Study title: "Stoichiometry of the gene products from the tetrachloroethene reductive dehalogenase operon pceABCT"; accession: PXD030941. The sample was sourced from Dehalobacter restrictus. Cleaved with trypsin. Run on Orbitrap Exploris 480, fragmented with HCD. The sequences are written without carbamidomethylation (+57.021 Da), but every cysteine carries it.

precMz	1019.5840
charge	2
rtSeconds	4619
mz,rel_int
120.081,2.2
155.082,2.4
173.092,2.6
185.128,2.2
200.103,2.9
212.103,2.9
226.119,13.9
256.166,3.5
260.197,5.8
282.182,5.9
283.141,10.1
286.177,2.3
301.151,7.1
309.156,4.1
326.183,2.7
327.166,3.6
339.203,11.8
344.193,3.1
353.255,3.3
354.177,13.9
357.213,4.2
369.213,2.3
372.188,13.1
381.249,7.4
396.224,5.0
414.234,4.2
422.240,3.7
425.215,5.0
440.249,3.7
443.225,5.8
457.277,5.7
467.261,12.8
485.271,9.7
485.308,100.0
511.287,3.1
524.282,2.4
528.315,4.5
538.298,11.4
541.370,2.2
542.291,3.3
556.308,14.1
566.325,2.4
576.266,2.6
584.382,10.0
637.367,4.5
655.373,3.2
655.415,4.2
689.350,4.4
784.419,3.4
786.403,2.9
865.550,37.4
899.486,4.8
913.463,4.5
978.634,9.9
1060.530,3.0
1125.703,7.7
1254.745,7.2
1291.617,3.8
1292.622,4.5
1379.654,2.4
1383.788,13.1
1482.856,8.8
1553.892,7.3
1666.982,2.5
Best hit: AGATALAVEEFLPLAVPQLK [secure]
Modifications: none
Calculated mass: 2037.1510 Da
Share of listed intensity explained: 83%
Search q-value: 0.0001
Taxon: Dehalobacter restrictus
Observed mass: 2037.153 Da
Residues whose order the peaks leave open: A1-A3, P13-L14, P17-Q18, L19-K20
Peak assignments: {"120.081": "imm(F)", "155.082": "int(AT-H2O)", "173.092": "int(AT)", "185.128": "int(AL)", "200.103": "b3", "226.119": "int(PQ)", "256.166": "int(ALA)", "260.197": "y2", "282.182": "int(PLA)", "283.141": "b4-H2O", "286.177": "int(TAL)", "301.151": "b4", "339.203": "int(PQL)", "344.193": "a5", "354.177": "b5-H2O", "357.213": "int(ATAL)", "372.188": "b5", "381.249": "int(PLAV)", "396.224": "int(AVPQ)", "457.277": "a6", "467.261": "b6-H2O", "485.271": "b6", "485.308": "y4", "528.315": "a7", "538.298": "b7-H2O", "556.308": "b7", "584.382": "y5", "637.367": "b8-H2O", "655.373": "b8", "655.415": "y6", "784.419": "b9", "865.550": "y8", "913.463": "b10", "978.634": "y9", "1060.530": "b11", "1125.703": "y10", "1254.745": "y11", "1383.788": "y12", "1482.856": "y13", "1553.892": "y14", "1666.982": "y15"}